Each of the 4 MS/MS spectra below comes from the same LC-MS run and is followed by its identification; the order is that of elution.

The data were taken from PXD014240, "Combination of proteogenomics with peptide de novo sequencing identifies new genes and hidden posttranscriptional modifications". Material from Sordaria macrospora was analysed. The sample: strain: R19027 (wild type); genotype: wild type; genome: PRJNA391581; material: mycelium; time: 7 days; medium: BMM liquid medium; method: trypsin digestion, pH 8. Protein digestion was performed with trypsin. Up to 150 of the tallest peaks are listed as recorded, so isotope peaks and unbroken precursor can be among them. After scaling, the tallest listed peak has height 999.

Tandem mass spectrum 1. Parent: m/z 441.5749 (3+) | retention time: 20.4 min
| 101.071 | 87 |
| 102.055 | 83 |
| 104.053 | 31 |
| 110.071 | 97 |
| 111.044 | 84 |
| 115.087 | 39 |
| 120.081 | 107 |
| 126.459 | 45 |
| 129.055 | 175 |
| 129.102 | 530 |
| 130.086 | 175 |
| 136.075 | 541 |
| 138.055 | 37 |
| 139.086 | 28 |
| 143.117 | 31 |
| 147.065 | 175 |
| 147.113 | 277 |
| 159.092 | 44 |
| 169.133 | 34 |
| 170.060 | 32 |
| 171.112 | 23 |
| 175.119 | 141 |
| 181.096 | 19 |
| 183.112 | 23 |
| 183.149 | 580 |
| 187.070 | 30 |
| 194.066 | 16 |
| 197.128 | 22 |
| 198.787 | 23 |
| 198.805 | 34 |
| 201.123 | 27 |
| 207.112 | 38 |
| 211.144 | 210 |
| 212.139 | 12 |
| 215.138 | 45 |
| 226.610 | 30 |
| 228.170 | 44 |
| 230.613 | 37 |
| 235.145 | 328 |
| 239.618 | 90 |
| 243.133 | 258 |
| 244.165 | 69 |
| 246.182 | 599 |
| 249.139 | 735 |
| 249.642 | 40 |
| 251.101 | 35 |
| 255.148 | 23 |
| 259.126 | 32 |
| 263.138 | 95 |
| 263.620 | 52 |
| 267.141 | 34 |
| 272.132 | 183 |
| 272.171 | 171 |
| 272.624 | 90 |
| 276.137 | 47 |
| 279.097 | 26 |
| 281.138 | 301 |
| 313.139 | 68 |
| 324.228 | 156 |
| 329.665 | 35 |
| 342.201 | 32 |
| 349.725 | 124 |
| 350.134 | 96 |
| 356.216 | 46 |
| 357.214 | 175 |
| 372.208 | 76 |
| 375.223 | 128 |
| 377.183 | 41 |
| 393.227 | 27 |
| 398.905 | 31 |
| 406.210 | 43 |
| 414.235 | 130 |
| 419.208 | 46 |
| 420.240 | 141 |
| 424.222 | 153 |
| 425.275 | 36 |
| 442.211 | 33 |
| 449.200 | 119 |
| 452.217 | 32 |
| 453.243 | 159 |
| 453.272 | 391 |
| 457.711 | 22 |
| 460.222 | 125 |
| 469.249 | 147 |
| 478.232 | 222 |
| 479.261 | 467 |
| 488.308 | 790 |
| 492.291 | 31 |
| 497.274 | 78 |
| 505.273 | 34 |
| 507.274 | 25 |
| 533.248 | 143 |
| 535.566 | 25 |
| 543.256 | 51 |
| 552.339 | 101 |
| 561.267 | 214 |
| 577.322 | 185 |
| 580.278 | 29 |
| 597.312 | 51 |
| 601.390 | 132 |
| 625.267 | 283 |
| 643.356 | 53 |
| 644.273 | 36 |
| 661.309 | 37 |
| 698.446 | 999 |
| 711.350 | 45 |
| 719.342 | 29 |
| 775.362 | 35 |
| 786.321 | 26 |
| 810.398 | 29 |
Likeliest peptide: M(ox)KTTM(ox)PILEVK [99%]
Fragment annotation: imm E 102.06 | imm M 104.05 | y1-H2O 129.10 | y1-NH3 130.09 | y1 147.11 | b2-CH4SO 212.14 | y2-H2O 228.17 | b4-H2O++ 230.61 | b4++ 239.62 | y2 246.18 | b2 276.14 | b5++ 313.14 | internal PIL 324.23 | internal LEV 342.20 | y6++ 349.73 | internal ILE 356.22 | y3-H2O 357.21 | y3 375.22 | b3 377.18 | y7-H2O++ 414.24 | precursor-CH4SO+++ 420.24 | internal PILE 453.27 | b4-H2O 460.22 | b4 478.23 | y4 488.31 | internal PILEV 552.34 | b5-CH4SO 561.27 | y5 601.39 | b5 625.27 | y6 698.45

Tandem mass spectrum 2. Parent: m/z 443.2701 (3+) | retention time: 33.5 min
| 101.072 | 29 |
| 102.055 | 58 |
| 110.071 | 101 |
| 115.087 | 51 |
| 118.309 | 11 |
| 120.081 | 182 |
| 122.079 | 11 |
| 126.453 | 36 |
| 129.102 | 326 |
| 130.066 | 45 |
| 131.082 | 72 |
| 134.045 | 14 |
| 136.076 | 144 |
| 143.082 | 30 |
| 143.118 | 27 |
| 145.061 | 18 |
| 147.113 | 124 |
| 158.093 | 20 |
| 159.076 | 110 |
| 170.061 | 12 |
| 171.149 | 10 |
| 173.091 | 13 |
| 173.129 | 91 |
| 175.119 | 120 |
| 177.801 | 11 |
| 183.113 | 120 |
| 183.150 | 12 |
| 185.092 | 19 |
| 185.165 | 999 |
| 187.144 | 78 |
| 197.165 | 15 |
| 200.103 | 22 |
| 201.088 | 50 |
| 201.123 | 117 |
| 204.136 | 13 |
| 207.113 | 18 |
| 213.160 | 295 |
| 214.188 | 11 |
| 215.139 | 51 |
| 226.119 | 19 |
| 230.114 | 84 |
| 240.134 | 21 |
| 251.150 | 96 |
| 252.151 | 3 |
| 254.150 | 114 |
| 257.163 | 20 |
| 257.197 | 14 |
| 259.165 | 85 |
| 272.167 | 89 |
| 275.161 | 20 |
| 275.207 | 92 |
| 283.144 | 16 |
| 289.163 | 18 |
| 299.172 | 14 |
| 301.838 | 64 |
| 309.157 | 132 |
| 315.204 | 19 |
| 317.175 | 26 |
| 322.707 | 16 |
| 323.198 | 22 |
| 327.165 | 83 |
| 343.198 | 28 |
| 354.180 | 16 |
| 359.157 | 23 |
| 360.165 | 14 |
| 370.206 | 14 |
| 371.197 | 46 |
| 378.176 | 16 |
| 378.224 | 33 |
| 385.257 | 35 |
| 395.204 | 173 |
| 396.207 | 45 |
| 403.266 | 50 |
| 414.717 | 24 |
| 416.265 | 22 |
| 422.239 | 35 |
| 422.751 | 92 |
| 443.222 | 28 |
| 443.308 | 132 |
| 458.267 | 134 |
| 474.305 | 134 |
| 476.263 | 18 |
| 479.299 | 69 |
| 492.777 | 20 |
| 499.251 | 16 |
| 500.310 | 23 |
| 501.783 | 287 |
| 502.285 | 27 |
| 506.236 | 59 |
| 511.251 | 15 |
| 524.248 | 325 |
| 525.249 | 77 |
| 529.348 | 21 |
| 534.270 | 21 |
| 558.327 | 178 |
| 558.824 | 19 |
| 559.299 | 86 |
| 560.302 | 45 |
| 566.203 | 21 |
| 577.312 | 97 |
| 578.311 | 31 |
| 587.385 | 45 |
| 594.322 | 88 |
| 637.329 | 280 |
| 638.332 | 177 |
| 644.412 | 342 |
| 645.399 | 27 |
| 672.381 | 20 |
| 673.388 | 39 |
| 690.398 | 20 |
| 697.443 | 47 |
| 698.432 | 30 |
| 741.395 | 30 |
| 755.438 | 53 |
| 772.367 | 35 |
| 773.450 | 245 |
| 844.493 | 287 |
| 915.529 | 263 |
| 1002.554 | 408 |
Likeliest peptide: LVISAAEGLAQKK [99%]
Fragment annotation: imm Q 101.07 | imm E 102.06 | internal AA-CO 115.09 | y1-H2O 129.10 | internal SA-CO 131.08 | internal AA 143.08 | y1 147.11 | internal SA 159.08 | internal AE-CO 173.09 | internal IS-CO 173.13 | internal IS-H2O 183.11 | a2 185.17 | internal AQ 200.10 | internal AE 201.09 | internal IS 201.12 | b2 213.16 | internal SAA 230.11 | internal QK 257.16 | y2-H2O 257.20 | y2 275.21 | y6++ 322.71 | internal ISAA 343.20 | internal SAAE 359.16 | internal GLAQ 370.21 | y7-H2O++ 378.22 | y3-H2O 385.26 | y3 403.27 | y8++ 422.75 | y9++ 458.27 | y4 474.31 | y10-H2O++ 492.78 | y10++ 501.78 | y10++ iso1 502.29 | y11++ 558.33 | y11++ iso1 558.82 | y5 587.39 | y6 644.41 | y7-H2O 755.44 | y7 773.45 | y8 844.49 | y9 915.53 | y10 1002.55

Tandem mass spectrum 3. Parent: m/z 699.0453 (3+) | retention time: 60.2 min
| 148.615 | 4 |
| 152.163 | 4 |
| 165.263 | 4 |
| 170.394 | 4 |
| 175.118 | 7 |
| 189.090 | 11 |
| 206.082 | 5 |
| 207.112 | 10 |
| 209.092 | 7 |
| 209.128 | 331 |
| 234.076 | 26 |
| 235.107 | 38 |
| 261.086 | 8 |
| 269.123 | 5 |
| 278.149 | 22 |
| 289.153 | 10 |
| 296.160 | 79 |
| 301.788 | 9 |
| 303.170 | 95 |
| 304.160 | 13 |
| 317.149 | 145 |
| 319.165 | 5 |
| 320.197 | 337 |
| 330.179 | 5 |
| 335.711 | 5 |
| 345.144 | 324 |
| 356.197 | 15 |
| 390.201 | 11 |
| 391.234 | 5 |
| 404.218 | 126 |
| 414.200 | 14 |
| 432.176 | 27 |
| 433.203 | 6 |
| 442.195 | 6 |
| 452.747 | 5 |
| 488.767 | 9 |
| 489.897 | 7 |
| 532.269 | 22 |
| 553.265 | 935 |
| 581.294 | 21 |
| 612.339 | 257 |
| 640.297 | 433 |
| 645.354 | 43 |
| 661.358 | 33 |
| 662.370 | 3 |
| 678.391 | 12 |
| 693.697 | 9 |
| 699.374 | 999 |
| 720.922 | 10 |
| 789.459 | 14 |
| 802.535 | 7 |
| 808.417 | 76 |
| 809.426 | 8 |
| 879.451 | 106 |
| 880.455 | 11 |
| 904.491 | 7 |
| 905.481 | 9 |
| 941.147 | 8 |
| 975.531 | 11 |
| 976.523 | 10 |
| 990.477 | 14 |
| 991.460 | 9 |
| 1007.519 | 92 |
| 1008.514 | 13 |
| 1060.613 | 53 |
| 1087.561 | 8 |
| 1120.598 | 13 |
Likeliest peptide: LRDLYKDAIQAYLVEER [90%]
Fragment annotation: y1 175.12 | y2 304.16 | y3 433.20 | b7++ 452.75 | y4 532.27 | y5 645.35 | b5 661.36 | b6 789.46 | y6 808.42 | y6 iso1 809.43 | y7 879.45 | y7 iso1 880.46 | b7 904.49 | b8 975.53 | y8-NH3 990.48 | y8 1007.52 | y8 iso1 1008.51 | y9 1120.60

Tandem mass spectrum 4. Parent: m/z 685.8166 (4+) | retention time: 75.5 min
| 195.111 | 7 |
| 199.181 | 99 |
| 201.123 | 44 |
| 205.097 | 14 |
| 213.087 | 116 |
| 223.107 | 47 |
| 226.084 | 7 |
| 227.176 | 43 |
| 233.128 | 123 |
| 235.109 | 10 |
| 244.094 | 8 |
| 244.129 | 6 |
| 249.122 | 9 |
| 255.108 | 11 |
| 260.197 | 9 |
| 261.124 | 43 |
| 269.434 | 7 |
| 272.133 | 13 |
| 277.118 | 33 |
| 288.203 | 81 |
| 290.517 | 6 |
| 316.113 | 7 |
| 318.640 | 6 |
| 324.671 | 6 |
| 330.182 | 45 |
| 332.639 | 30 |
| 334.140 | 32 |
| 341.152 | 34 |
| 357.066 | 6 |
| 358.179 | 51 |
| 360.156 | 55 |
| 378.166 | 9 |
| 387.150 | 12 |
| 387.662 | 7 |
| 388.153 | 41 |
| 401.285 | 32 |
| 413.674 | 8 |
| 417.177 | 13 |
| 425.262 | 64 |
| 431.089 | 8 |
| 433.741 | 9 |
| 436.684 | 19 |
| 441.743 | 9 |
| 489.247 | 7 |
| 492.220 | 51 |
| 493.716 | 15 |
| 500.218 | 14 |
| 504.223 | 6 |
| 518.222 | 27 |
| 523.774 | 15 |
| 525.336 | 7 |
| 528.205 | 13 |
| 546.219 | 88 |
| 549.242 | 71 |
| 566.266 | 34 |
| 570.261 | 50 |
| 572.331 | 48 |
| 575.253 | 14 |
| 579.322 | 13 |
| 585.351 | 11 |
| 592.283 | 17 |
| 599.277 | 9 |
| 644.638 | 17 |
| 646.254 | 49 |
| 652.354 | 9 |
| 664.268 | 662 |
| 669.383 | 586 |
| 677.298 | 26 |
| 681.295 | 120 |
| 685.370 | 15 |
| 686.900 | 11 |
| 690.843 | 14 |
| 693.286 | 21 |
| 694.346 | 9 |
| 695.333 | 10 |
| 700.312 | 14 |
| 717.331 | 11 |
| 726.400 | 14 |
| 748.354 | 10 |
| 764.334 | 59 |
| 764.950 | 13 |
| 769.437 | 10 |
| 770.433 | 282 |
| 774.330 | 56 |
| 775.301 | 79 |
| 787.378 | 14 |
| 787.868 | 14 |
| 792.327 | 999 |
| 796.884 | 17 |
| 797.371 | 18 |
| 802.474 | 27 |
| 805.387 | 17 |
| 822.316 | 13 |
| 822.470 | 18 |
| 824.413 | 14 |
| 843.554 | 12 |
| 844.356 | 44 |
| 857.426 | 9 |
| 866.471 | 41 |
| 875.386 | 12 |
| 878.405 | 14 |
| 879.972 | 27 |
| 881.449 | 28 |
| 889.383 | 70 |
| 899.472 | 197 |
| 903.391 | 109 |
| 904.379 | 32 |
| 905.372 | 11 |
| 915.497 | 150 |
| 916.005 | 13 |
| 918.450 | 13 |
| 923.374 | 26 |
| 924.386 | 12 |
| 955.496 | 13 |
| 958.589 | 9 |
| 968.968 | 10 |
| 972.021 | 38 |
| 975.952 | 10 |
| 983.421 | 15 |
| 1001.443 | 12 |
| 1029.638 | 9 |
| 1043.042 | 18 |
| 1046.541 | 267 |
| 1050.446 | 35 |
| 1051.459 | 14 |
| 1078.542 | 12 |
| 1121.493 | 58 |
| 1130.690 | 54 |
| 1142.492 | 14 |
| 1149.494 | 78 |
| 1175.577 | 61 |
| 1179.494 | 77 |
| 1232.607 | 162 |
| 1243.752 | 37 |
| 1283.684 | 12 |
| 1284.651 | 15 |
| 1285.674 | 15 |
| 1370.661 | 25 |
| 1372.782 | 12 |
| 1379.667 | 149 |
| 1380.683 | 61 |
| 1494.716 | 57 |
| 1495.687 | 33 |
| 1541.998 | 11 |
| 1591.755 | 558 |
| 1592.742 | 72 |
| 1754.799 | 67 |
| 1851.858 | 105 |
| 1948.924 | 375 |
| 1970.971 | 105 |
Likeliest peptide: DRGYGDQPPYPDFGEFETPFHLR [99%]
Fragment annotation: internal PP 195.11 | internal FG 205.10 | internal PD 213.09 | internal PY-CO 233.13 | internal DQ 244.09 | internal EF-CO 249.12 | b2-NH3 255.11 | internal PY 261.12 | b2 272.13 | internal EF 277.12 | y2 288.20 | b6++ 332.64 | internal FGE 334.14 | internal PPY 358.18 | internal PDF 360.16 | internal FET 378.17 | b7-H2O++ 387.66 | b7-NH3++ 388.15 | internal PDFG 417.18 | y3 425.26 | b8-NH3++ 436.68 | b4 492.22 | b9++ 493.72 | y8++ 523.77 | internal PDFGE 546.22 | b5 549.24 | y4 572.33 | b10++ 575.25 | b6-H2O 646.25 | y5-NH3 652.35 | b6 664.27 | y5 669.38 | internal PYPDFG 677.30 | b12++ 681.30 | internal PDFGEF 693.29 | a7 764.33 | y6 770.43 | b7-NH3 775.30 | y13-H2O++ 787.38 | y13-NH3++ 787.87 | b7 792.33 | b8 889.38 | y7 899.47 | y8 1046.54 | b10 1149.49 | y9 1175.58 | y10 1232.61 | y11 1379.67 | y12 1494.72 | y13 1591.76 | y14 1754.80 | y15 1851.86 | y16 1948.92